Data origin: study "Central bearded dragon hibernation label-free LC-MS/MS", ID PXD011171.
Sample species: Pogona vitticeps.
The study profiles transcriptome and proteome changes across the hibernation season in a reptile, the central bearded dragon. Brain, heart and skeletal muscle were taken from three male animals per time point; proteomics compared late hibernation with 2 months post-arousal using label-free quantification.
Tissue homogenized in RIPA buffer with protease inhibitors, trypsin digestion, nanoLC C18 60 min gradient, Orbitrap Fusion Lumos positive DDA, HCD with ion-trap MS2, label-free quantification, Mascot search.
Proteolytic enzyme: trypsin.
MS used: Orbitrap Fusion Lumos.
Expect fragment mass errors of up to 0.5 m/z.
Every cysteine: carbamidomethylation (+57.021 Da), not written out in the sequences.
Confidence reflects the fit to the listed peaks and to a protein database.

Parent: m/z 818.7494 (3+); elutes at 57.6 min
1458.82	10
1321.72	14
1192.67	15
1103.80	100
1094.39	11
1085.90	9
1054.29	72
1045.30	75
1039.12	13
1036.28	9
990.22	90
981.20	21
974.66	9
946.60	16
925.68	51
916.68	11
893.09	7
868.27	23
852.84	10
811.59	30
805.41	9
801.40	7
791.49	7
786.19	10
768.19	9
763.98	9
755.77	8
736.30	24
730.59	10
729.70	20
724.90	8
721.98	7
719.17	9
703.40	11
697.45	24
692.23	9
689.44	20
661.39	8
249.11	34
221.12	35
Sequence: TFVQEDIYHEFVEKSVERAK (prob. 99%)
Calculated mass: 2453.2227 Da; Precursor error: +1.5 ppm; Bond coverage: 11 of 19; From protein: Aldehyde dehydrogenase, mitochondrial (ALDH2, A0ABM5F359); Species: Pogona vitticeps; Precursor neutral mass: 2453.226 Da; Order not shown by the fragments: T1-F2, F11-V12, E13-K14, S15-K20
Assignments: y18++ 1103.80; y16++ 990.22; y17++ 1054.29; y15++ 925.68; a2 221.12; b2 249.11; y13++ 811.59; y18+++ 736.30; y14++ 868.27; y16-H2O++ 981.20; y12++ 729.70; y6 689.44; y8 946.60; y10 1192.67; y11 1321.72; b6-NH3 or y17+++ 703.40; y15-H2O++ 916.68; y12 1458.82; a7 805.41; a6 692.23; y11++ 661.39